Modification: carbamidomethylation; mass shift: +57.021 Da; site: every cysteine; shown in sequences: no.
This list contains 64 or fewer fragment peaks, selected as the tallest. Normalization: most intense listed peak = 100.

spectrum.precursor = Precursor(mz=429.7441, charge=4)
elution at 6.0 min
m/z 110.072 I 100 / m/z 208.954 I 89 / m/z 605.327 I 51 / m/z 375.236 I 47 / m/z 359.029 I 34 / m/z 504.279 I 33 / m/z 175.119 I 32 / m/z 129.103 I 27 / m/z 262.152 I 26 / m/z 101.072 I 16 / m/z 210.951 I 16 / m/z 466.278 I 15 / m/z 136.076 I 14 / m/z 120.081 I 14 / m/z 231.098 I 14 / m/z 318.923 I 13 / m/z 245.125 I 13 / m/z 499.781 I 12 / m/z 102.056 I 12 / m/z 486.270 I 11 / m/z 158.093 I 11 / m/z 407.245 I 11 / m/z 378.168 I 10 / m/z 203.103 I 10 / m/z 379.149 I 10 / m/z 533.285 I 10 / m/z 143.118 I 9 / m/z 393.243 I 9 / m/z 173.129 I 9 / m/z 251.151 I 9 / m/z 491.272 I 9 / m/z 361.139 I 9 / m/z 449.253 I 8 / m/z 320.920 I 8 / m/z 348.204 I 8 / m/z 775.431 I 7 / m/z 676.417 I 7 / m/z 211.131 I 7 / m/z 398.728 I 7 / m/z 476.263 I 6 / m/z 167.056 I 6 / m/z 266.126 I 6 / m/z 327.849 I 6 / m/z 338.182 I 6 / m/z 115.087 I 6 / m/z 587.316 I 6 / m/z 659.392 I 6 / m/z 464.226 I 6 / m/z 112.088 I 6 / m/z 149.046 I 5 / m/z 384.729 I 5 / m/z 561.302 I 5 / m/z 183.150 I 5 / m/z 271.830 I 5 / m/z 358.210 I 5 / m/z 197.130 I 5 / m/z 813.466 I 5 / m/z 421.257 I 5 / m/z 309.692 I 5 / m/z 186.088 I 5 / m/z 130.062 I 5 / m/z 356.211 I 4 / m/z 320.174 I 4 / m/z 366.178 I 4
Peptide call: KSLHPIHQGITELSR [0.99]
Modified residues: none | Chemical formula: C75H126N24O22 | Monoisotopic mass: 1714.9479 Da | Matched intensity: 60% | Protein: Kinetochore-associated protein DSN1 homolog (DSN1, Q9H410) | Position in protein: 108-122 | Order not fixed by the main ion series: K1-H4, P5-I6
Peak assignments: 110.072 = imm H, 605.327 = y(5), 375.236 = y(3), 504.279 = y(4), 175.119 = y(1), 262.152 = y(2), 101.072 = imm Q, 466.278 = b(4), 231.098 = internal-TE, 245.125 = y(2)-NH3, 499.781 = b(9)^2, 102.056 = imm E, 486.270 = y(4)-H2O, 158.093 = y(1)-NH3, 407.245 = b(7)^2, 203.103 = internal-TE-CO, 533.285 = internal-PIHQG, 251.151 = internal-LH, 491.272 = b(9)-NH3^2, 449.253 = b(4)-NH3, 348.204 = internal-LHP, 775.431 = y(7), 676.417 = b(6), 398.728 = b(7)-NH3^2, 476.263 = internal-PIHQ, 266.126 = internal-HQ, 338.182 = internal-SLH, 587.316 = y(5)-H2O, 659.392 = b(6)-NH3, 112.088 = imm R-NH3, 271.830 = b(7)^3, 358.210 = y(3)-NH3, 186.088 = internal-QG, 320.174 = internal-SLH-H2O

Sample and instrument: The sample was sourced from Homo sapiens. Recorded for this sample: material: peripheral blood mononuclear cells; treatment: untreated control; extract: nuclear proteins; method: Q Exactive LC-MS/MS. The sample was digested using trypsin. Peptide fragmentation: HCD.